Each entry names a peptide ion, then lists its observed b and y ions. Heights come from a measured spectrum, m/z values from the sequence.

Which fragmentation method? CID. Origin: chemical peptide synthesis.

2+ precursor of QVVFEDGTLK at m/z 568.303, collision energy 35
260.197,53 <y2+>
361.245,35 <y3+>
405.206,368 <y7++>
418.266,210 <y4+>
454.740,999 <y8++>
533.293,175 <y5+>
662.336,315 <y6+>
718.341,35 <b6+>
809.404,596 <y7+>
908.472,263 <y8+>
989.494,18 <b9+>

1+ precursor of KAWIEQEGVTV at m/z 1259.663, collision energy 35
499.303,30 <b4+>
628.345,90 <b5+>
756.404,70 <b6+>
885.446,240 <b7+>
942.468,90 <b8+>
1041.536,999 <b9+>
1060.531,20 <y9+>
1142.584,400 <b10+>

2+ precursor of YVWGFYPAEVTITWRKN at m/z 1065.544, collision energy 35
417.257,40 <y3+>
506.240,60 <b4+>
509.296,40 <y8++>
573.817,30 <y9++>
603.336,60 <y4+>
609.336,20 <y10++>
653.308,120 <b5+>
657.862,70 <y11++>
704.384,260 <y5+>
739.394,140 <y12++>
812.928,50 <y13++>
816.372,210 <b6+>
817.468,190 <y6+>
841.438,260 <y14++>
913.424,20 <b7+>
918.516,200 <y7+>
934.478,669 <y15++>
935.470,200 <b15++>
984.461,70 <b8+>
999.517,90 <b16++>
1017.584,250 <y8+>
1113.504,40 <b9+>
1146.627,70 <y9+>
1212.572,50 <b10+>
1217.664,40 <y10+>
1313.620,40 <b11+>
1314.716,999 <y11+>
1426.704,40 <b12+>
1477.780,300 <y12+>
1624.848,60 <y13+>
1681.870,50 <y14+>

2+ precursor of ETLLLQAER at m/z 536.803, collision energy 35
175.119,70 <y1+>
231.098,40 <b2+>
304.162,140 <y2+>
344.182,80 <b3+>
365.216,30 <y6++>
375.199,490 <y3+>
421.758,110 <y7++>
457.266,130 <b4+>
472.282,30 <y8++>
503.257,999 <y4+>
570.350,90 <b5+>
616.341,929 <y5+>
698.408,50 <b6+>
729.425,250 <y6+>
769.445,30 <b7+>
842.509,110 <y7+>
898.488,40 <b8+>

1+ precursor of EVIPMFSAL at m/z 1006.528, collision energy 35
437.239,20 <y4+>
570.296,20 <b5+>
665.333,999 <y6+>
717.364,140 <b6+>
778.417,130 <y7+>
804.396,120 <b7+>
875.433,310 <b8+>

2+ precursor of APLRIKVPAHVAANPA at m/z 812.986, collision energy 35
282.181,10 <b3+>
301.151,10 <y3+>
438.282,30 <b4+>
443.225,10 <y5+>
542.293,40 <y6+>
551.366,20 <b5+>
591.877,230 <b11++>
594.348,20 <y12++>
627.396,110 <b12++>
662.914,360 <b13++>
672.399,20 <y13++>
679.352,120 <y7+>
719.936,999 <b14++>
728.941,20 <y14++>
750.389,60 <y8+>
768.462,290 <b15++>
777.467,80 <y15++>
778.530,350 <b7+>
847.442,190 <y9+>
875.583,20 <b8+>
946.510,80 <y10+>
1074.605,10 <y11+>
1083.679,80 <b10+>
1182.747,90 <b11+>
1187.690,20 <y12+>
1253.784,20 <b12+>
1324.821,40 <b13+>
1438.864,20 <b14+>

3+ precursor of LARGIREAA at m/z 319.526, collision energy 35
185.128,20 <b2+>
256.171,10 <b5++>
290.135,120 <y3+>
334.222,40 <b6++>
386.725,210 <y7++>
398.743,120 <b7++>
422.243,999 <y8++>
434.262,789 <b8++>
446.236,40 <y4+>

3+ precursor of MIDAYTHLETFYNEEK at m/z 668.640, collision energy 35
245.132,40 <b2+>
360.159,10 <b3+>
537.750,10 <b9++>
682.304,20 <y5+>
705.830,30 <y11++>
787.362,60 <y12++>
822.881,80 <y13++>
829.373,10 <y6+>
880.394,999 <y14++>
930.420,20 <y7+>
936.936,140 <y15++>

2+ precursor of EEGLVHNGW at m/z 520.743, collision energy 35
205.097,110 <y1+>
259.092,50 <b2+>
262.119,70 <y2+>
316.114,20 <b3+>
363.190,20 <y6++>
376.162,50 <y3+>
391.701,100 <y7++>
418.698,30 <b8++>
429.198,40 <b4+>
456.222,10 <y8++>
513.220,270 <y4+>
528.266,10 <b5+>
612.289,999 <y5+>
665.325,30 <b6+>
725.373,20 <y6+>
779.368,10 <b7+>
782.394,210 <y7+>
836.390,50 <b8+>

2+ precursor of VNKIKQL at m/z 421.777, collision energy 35
132.102,62 <y1+>
214.119,343 <b2+>
260.160,250 <y2+>
292.200,31 <b5++>
315.221,156 <y5++>
342.214,219 <b3+>
356.229,812 <b6++>
372.242,937 <y6++>
388.255,375 <y3+>
455.298,437 <b4+>
501.340,687 <y4+>
583.393,343 <b5+>
629.434,999 <y5+>
711.451,94 <b6+>
743.477,281 <y6+>